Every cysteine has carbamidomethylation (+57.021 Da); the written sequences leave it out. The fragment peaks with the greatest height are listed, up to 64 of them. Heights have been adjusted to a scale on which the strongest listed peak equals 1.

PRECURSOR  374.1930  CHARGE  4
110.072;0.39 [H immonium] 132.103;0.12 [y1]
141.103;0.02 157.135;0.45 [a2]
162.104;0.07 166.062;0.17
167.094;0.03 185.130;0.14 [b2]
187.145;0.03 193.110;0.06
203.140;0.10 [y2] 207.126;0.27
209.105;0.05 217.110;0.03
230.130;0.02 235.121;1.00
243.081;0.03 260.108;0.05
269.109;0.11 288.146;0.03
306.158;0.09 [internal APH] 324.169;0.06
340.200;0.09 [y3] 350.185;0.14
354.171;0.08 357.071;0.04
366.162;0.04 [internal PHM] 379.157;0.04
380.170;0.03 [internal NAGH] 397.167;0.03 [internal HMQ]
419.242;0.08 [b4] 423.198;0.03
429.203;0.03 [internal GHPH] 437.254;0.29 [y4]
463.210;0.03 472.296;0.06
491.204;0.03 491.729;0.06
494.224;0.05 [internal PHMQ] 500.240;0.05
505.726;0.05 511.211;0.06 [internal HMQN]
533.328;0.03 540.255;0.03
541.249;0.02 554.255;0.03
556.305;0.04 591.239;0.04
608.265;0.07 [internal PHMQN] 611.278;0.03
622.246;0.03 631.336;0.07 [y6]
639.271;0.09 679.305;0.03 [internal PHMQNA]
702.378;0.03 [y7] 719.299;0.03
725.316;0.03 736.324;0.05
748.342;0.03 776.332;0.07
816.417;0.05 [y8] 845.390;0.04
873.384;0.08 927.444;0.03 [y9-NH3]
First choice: LAPHMQNAGHPHAL - 0.99
Mods: none
Formula: C65H100N22O17S
Calculated monoisotopic mass: 1492.7358 Da
Error: +4.8 ppm
Protein: LIM domain kinase 2 (LIMK2, P53671)
Residues: 253-266
Residues whose order the peaks leave open: L1-A2, P3-H4, M5-Q6, G9-H10

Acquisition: The sample was sourced from Homo sapiens. Method used for fragmentation: HCD.